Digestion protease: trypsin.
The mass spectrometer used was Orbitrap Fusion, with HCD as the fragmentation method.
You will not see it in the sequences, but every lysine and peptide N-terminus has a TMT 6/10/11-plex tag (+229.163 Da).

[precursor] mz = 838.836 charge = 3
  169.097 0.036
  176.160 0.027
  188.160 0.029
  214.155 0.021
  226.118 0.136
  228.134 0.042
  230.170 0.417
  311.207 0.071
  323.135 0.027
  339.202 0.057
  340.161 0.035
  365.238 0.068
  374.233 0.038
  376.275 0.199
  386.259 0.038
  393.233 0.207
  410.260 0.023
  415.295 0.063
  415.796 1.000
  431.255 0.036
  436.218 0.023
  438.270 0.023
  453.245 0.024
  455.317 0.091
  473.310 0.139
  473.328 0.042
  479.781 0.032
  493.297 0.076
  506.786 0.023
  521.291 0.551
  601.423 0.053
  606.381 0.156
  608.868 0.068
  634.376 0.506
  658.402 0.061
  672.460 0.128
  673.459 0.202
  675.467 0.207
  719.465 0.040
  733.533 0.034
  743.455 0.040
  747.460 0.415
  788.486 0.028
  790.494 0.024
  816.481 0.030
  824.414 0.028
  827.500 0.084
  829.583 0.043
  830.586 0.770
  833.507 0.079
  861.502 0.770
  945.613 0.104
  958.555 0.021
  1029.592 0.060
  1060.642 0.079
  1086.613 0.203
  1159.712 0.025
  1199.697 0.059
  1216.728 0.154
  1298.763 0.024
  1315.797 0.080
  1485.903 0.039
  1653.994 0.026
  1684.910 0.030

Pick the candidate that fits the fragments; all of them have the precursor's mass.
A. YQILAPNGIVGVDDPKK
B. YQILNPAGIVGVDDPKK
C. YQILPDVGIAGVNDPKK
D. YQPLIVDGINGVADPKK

B
Count of matched b and y ions: 23 for A, 27 for B, 11 for C and 9 for D.

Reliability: 0.99
Interpreted peaks:
169.10: internal-PA
226.12: internal-PAG
228.13: internal-LN
230.17: cleaved tag
339.20: internal-PAGI
340.16: internal-NPAG
365.24: a1
376.28: y1
393.23: b1
415.80: y3++
438.27: internal-ILNP
455.32: internal-PK
473.31: y4++
493.30: a2
521.29: b2
606.38: a3
608.87: y7++
634.38: b3
658.40: y8++
719.47: a4
733.53: y2
743.46: y10++
747.46: b4
827.50: y12++
830.59: y3
833.51: a5
861.50: b5
945.61: y4
958.56: b6
1029.59: b7
1060.64: y5
1086.61: b8
1159.71: y6
1199.70: b9
1216.73: y7
1298.76: b10
1315.80: y8
1485.90: y10
1653.99: y12
1684.91: b14